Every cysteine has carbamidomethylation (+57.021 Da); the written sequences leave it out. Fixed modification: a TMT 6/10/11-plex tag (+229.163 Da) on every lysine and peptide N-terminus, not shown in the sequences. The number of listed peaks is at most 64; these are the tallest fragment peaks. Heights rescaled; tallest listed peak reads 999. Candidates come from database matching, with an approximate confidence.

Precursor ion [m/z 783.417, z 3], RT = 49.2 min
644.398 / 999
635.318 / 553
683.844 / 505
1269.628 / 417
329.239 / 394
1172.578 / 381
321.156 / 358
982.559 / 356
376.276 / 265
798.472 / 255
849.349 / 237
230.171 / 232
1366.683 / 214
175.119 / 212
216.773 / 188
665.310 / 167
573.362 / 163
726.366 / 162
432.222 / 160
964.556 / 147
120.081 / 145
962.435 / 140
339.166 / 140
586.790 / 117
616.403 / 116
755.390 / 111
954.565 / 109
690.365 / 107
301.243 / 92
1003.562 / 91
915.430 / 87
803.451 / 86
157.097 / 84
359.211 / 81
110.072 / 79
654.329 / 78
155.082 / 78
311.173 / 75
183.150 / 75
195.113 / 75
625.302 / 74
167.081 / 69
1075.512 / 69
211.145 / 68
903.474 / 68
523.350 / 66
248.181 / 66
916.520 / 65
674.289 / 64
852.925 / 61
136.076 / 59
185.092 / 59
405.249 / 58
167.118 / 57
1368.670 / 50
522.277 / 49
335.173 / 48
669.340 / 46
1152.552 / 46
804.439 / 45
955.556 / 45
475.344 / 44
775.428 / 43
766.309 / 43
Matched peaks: 644.398 is b4 | 635.318 is y11^2+ | 683.844 is y12^2+ | 1269.628 is y11 | 329.239 is b1 | 1172.578 is y10 | 982.559 is b8 | 798.472 is b6 | 849.349 is y7 | 230.171 is intact tag | 1366.683 is y12 | 175.119 is y1 | 573.362 is b3 | 432.222 is y3 | 964.556 is b8-18 | 120.081 is immonium F | 962.435 is y8 | 339.166 is internal PGPS | 586.790 is y10^2+ | 616.403 is a4 | 954.565 is a8 | 301.243 is a1 | 157.097 is internal PS-28 | 155.082 is internal PG | 183.150 is internal PL-28 | 195.113 is internal PP | 167.081 is internal PS-18 | 211.145 is internal PL | 852.925 is y16^2+ | 185.092 is internal PS | 405.249 is internal PPPL | 167.118 is internal PP-28
Match: VPFAPGPSPPPLLGNMDQER
Conf.: near certain, 99%
Elemental formula: C103[13C]4H167N26[15N]O30S
Theoretical neutral mass: 2347.2197 Da
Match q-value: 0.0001
From protein: GRB10 interacting GYF protein 1 (Gigyf1, A0ABK0LD97)
Observed mass: 2347.229 Da
Order not shown by the fragments: P2-F3, P5-G6, P7-S8, P11-L12, G14-D17, Q18-E19

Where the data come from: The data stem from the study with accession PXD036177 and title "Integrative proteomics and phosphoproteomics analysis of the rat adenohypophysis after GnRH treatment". Species of origin: Rattus norvegicus. Sample details: material: adenohypophysis; multiplexed conditions: negative control and GnRH (gonadorelin) treated. Protein digestion was performed with trypsin. The instrument was Q Exactive HF, and the fragmentation method was HCD.